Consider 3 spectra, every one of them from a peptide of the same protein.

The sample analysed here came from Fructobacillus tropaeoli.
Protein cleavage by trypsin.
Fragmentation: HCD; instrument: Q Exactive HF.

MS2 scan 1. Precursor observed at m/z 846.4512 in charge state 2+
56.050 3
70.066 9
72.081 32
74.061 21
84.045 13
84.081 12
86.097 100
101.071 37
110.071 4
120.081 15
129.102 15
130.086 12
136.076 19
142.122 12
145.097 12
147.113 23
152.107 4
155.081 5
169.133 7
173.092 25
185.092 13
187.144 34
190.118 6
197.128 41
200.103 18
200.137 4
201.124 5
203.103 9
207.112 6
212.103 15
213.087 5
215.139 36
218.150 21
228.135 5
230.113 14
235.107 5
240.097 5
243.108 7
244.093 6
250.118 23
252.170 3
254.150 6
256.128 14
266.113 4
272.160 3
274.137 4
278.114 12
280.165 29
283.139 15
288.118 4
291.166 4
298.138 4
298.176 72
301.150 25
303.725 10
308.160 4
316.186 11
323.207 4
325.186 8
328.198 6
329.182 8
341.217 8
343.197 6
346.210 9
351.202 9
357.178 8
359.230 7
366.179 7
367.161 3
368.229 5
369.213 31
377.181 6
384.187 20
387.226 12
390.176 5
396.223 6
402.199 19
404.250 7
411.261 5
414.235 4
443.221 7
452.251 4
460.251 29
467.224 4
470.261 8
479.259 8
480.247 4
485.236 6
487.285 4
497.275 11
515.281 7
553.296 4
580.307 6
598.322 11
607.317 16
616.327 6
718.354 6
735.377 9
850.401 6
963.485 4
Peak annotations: 147.113 y1 +K | 218.150 y2 +A | 346.210 y3 +Q | 460.251 y4 +N | 607.317 y5 +F | 735.377 y6 +Q | 850.401 y7 +D | 963.485 y8 +L | 215.139 b2 +LT | 316.186 b3 +T | 387.226 b4 +A | 515.281 b5 +Q | 616.327 b6 +T | 129.102 y1-H2O | 130.086 y1-NH3 | 200.137 y2-H2O | 201.124 y2-NH3 | 328.198 y3-H2O | 329.182 y3-NH3 | 443.221 y4-NH3 | 718.354 y6-NH3 | 580.307 y10-H2O^2 | 197.128 b2-H2O | 298.176 b3-H2O | 369.213 b4-H2O | 497.275 b5-H2O | 598.322 b6-H2O | 187.144 a2 | 359.230 a4 | 487.285 a5 | 145.097 TA-CO internal | 155.081 TA-H2O internal | 173.092 TA internal | 185.092 TT-H2O internal | 200.103 AQ internal | 203.103 TT internal | 212.103 QT-H2O internal | 230.113 QT internal | 243.108 NQ internal | 244.093 DQ internal | 256.128 TTA-H2O internal | 274.137 TTA internal | 283.139 TAQ-H2O internal | 301.150 TAQ internal | 325.186 QTI-H2O internal | 343.197 QTI internal | 357.178 LDQ internal | 390.176 QFN internal | 402.199 TTAQ internal | 414.235 AQTI internal | 470.261 ILDQ internal | 74.061 T immonium | 84.045 Q-NH3 immonium | 84.081 K-NH3 immonium | 86.097 L/I immonium | 101.071 Q immonium | 120.081 F immonium
Possible identities:
#1 LTTAQTILDQFNQAK | almost certain

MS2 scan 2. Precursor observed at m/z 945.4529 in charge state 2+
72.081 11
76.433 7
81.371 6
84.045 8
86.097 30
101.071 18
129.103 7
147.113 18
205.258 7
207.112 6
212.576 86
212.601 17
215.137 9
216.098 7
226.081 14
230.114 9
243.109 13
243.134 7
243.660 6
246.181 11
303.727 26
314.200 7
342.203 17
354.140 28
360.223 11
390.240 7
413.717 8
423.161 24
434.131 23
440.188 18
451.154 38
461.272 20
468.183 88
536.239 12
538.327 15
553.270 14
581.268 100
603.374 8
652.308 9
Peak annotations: 147.113 y1 +K | 246.181 y2 +V | 360.223 y3 +N | 461.272 y4 +T | 226.081 b2 +(pyro)-QN | 354.140 b3 +Q | 468.183 b4 +N | 581.268 b5 +L | 652.308 b6 +A | 129.103 y1-H2O | 451.154 b4-NH3 | 84.045 a1 | 440.188 a4 | 553.270 a5 | 216.098 TN internal | 230.114 QT internal | 243.109 NQ internal | 72.081 V immonium | 86.097 L/I immonium | 101.071 Q immonium
Possible identities:
#1 (pyro)-QNQNLATAYQDAQTNVK | almost certain

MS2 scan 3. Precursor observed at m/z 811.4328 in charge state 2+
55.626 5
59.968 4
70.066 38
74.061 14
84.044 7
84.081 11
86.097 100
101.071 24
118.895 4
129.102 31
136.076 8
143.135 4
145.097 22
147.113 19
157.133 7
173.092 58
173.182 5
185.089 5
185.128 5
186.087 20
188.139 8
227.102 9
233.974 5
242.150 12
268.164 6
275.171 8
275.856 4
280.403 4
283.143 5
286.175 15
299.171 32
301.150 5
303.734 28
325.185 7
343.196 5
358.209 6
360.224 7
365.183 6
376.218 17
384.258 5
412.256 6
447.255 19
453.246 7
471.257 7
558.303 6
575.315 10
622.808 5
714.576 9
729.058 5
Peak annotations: 147.113 y1 +K | 275.171 y2 +Q | 376.218 y3 +T | 447.255 y4 +A | 575.315 y5 +Q | 173.092 b2 +TA | 286.175 b3 +L | 343.196 b4 +G | 471.257 b5 +Q | 129.102 y1-H2O | 358.209 y3-H2O | 268.164 b3-H2O | 325.185 b4-H2O | 453.246 b5-H2O | 74.061 a1 | 145.097 a2 | 157.133 AL-CO internal | 185.128 AL internal | 186.087 GQ internal | 242.150 QL internal | 299.171 LGQ internal | 301.150 QAT internal | 412.256 LGQL internal | 84.044 Q-NH3 immonium | 84.081 K-NH3 immonium | 86.097 L/I immonium | 101.071 Q immonium | 136.076 Y immonium
Possible identities:
#1 TALGQLQATYQATQK | almost certain

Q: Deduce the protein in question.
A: Cell surface protein (FTRO_0010670, A0A3F3GY07).

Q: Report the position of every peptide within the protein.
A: LTTAQTILDQFNQAK (234-248), TALGQLQATYQATQK (592-606), QNQNLATAYQDAQTNVK (1112-1128).

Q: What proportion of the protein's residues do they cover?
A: Coverage by residue: 47 of 1409 (3%).